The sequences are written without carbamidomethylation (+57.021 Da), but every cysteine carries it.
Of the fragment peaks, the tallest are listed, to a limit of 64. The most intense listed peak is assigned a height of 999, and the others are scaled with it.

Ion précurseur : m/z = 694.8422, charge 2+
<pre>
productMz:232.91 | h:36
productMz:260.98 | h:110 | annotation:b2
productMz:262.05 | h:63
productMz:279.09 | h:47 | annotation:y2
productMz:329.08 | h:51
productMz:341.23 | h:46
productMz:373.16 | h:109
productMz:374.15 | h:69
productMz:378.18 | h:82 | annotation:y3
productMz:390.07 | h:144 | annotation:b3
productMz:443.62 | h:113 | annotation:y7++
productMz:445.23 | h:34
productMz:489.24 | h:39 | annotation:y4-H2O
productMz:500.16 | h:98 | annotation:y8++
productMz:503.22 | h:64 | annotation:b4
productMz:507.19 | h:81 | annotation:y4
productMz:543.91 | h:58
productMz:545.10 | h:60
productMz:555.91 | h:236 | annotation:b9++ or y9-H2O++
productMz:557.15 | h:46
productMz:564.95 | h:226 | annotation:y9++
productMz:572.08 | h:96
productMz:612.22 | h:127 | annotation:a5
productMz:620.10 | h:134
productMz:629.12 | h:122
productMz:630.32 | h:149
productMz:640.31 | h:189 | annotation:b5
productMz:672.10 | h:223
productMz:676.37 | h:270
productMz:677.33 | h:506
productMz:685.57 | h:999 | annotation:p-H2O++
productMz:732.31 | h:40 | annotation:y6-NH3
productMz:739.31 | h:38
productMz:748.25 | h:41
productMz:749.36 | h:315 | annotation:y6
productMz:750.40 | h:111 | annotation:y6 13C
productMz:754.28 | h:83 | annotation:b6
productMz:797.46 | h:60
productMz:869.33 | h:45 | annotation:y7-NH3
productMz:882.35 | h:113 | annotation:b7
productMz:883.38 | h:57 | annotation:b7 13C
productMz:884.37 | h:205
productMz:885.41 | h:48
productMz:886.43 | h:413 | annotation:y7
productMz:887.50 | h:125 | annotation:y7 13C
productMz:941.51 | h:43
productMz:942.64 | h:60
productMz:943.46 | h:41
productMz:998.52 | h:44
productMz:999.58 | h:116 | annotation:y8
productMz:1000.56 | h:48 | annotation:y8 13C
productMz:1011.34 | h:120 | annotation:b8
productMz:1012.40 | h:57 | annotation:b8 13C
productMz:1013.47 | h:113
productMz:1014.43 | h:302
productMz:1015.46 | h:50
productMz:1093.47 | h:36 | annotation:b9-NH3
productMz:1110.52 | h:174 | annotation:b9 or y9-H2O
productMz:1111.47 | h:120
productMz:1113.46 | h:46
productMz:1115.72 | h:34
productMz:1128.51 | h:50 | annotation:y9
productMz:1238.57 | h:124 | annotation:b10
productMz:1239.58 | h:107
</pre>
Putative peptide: MEELHNQEVQK[+4.0251], very strong
Modifications: a SILAC label on K11
Elemental formula: C57H89[2H]4N17O21S
Monoisotopic mass: 1387.6704 Da
Error: -0.4 ppm
Share of listed intensity explained: 57%
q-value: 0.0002
Protein: Non-POU domain-containing octamer-binding protein (NONO, Q15233)
Protein's organism: Homo sapiens
Order not shown by the fragments: M1-E2

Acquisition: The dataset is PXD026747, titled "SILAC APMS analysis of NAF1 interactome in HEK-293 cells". Source organism: Homo sapiens. Experimental condition: strain: Flp-In T-REx 293; material: cells; time: 3 h induction. Digestion enzyme: trypsin. MS/MS acquired on LTQ Orbitrap Elite. Fragment masses are of low resolution, good to about 0.5 m/z.